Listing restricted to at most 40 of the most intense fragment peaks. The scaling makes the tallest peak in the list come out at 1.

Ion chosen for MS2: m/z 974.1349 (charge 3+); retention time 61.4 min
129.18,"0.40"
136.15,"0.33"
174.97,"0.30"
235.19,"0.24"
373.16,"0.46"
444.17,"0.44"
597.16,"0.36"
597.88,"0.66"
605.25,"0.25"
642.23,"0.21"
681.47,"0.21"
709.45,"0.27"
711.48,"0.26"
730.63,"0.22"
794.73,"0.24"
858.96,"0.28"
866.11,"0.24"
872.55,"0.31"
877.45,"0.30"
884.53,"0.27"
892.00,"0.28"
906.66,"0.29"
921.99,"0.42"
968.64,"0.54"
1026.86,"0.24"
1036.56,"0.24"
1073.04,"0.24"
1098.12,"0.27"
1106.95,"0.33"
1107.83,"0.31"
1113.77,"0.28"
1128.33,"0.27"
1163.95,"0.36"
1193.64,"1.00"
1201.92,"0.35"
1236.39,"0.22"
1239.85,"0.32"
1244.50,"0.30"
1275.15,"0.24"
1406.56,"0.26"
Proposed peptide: AEGGGSHISYNYLSTSCPGLHTVTDVVR 90%
Mods: none | Precursor error: +0.3 ppm | Share of listed intensity explained: 24% | Backbone bonds with an ion: 6 of 27 | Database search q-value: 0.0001 | Protein: Mannosyl-oligosaccharide glucosidase (mogs.L, B1WBB6) | Stretches of unproven order: A1-I8, S9-Y12, L13-C17, P18-H21, T22-D25
Annotation:
136.15,immonium Y
174.97,y1
373.16,y3
709.45,b8 or y19 3+
711.48,b21 3+
1106.95,y20 2+
1193.64,y11
1236.39,b12

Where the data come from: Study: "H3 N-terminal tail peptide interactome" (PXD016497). Species sampled: Xenopus laevis. Conditions of this sample: material: egg extract; extract: biotinylated H3.3 N-terminal tail peptide pull-down, streptavidin beads. The sample was digested using trypsin. Run on Orbitrap Fusion, fragmented with HCD. Low-resolution MS/MS; allow 0.5 m/z on fragment masses.